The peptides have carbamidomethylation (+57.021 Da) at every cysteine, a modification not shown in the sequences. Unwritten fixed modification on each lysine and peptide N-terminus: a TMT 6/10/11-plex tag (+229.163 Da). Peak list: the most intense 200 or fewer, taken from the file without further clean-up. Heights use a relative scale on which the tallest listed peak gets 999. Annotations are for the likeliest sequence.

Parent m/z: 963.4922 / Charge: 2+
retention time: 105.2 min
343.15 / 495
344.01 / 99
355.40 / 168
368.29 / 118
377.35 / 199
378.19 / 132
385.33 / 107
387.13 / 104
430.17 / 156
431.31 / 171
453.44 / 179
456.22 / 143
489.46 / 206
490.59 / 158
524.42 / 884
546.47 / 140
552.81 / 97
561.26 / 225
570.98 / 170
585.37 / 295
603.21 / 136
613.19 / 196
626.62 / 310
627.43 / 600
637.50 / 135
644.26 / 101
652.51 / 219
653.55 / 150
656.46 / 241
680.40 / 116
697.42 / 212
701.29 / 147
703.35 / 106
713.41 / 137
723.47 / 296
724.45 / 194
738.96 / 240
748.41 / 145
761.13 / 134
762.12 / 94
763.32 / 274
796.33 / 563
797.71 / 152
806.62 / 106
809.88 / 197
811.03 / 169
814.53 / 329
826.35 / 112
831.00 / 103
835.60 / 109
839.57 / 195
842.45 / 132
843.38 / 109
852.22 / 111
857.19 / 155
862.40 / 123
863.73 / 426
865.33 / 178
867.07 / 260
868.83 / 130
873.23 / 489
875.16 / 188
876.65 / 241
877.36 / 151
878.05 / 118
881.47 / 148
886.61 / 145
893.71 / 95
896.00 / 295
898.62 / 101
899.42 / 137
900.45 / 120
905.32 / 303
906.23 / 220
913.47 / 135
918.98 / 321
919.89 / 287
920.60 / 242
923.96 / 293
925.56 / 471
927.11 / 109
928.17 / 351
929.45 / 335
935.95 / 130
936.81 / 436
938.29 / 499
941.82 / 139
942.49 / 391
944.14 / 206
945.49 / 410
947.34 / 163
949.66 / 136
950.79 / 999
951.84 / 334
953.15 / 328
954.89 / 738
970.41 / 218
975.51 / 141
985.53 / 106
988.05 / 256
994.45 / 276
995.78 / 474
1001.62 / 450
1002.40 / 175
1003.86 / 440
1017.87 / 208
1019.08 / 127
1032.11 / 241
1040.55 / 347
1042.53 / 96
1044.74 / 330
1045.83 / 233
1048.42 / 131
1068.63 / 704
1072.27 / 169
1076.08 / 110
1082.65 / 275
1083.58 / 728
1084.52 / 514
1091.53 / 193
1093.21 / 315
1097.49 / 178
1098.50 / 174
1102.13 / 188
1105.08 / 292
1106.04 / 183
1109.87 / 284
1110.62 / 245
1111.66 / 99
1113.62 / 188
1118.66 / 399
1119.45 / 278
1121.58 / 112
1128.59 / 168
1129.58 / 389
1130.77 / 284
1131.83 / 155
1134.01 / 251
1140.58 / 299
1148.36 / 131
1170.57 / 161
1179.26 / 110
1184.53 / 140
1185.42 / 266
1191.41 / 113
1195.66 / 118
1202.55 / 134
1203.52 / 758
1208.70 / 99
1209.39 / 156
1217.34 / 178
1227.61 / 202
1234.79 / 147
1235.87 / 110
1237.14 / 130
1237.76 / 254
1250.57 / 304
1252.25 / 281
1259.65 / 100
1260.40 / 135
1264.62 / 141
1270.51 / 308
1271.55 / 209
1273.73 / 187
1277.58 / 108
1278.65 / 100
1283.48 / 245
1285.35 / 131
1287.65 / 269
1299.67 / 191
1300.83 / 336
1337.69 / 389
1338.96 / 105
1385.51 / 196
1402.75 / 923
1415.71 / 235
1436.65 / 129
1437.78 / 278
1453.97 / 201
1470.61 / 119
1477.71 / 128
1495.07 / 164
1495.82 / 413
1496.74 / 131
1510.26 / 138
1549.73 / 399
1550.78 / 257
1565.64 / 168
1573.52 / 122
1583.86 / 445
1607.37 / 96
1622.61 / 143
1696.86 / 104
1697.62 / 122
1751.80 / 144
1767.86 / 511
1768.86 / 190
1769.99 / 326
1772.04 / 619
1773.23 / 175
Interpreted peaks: 1402.75: b11, 524.42: y4, 954.89: precursor-18^2, 1083.58: b8, 1084.52: y9, 343.15: b1, 1583.86: y14, 1270.51: y11, 1140.58: b9, 585.37: b3, 1287.65: b10, 656.46: b4, 970.41: b7, 1271.55: y11 M+1, 1751.80: b14, 456.22: b2, 713.41: b5, 842.45: b6, 1470.61: y13
Hits:
  LIEAGEQLGFDYGER (almost certain)
Modified residues: only the fixed ones
Elemental formula: C83[13C]4H133N20[15N]O28
Theoretical neutral mass: 1924.9733 Da
Precursor mass error: -1.8 ppm
Intensity explained: 15%
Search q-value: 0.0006
Protein's organism: Homo sapiens
Observed mass: 1924.970 Da
Residues the ladder does not order: Y12-E14

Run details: Species: Homo sapiens. The sample: fraction: 2. For digestion, trypsin was used. Fragmentation by CID; spectra measured on Orbitrap Fusion Lumos. Expect fragment mass errors of up to 0.5 m/z.